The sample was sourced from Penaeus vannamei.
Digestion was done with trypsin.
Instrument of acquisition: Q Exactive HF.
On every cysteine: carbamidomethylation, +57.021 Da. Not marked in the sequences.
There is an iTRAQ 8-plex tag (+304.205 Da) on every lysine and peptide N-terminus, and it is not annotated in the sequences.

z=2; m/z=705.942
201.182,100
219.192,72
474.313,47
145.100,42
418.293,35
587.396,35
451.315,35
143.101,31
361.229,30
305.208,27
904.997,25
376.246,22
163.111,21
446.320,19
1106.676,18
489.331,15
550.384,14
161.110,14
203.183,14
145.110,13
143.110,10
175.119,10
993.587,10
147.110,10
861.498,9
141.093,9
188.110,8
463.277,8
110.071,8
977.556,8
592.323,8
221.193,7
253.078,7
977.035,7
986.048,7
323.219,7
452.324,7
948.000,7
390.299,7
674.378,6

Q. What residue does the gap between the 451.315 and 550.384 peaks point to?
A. Gap of 99.069 observed, consistent with residue mass 99.068 for valine (V).

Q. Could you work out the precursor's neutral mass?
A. 1409.869 Da, calculated as (m/z − 1.00728) × 2.

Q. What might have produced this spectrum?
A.
1. IAVTGDVK, probability 85%
2. ALRSEVK, probability 10%

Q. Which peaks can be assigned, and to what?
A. cleaved tag at 305.208, a1 at 390.299, b1 at 418.293, y1 at 451.315, b2 at 489.331, y2 at 550.384, b6 at 861.498, y7 at 993.587

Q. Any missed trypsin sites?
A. No site was missed.

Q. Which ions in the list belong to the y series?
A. y1, y2 and y7.

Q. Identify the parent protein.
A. Uncharacterized protein (C7M84_001252, A0A3R7MLI5), residues 499 to 506; number of other genes with the same peptide: 1.

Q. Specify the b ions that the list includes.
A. b1, b2 and b6.